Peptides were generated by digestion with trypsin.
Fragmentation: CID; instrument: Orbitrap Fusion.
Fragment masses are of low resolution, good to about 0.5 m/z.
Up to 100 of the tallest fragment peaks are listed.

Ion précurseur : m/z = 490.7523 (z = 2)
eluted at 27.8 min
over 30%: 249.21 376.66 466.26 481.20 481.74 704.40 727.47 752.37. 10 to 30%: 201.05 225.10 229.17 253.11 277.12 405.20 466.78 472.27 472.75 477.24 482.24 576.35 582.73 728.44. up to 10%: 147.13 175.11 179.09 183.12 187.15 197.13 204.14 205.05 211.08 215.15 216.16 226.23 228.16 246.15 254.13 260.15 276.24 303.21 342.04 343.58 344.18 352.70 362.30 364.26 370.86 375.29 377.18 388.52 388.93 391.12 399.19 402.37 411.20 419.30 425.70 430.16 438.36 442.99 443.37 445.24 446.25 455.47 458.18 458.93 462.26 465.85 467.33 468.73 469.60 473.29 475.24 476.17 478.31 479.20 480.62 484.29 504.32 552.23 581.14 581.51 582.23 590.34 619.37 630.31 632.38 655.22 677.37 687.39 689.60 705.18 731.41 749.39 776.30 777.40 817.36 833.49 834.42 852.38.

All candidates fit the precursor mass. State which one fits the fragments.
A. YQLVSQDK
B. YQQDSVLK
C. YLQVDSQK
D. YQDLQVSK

Candidate C, YLQVDSQK. Count of matched b and y ions: 8 for A, 6 for B, 12 for C and 4 for D.

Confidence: 0.99
Identified fragments: [(147.13, "y1+"), (249.21, "a2+"), (277.12, "b2+"), (362.30, "y3+"), (377.18, "a3+"), (405.20, "b3+"), (477.24, "y4+"), (481.74, "precursor-H2O++"), (504.32, "b4+"), (576.35, "y5+"), (619.37, "b5+"), (704.40, "y6+")]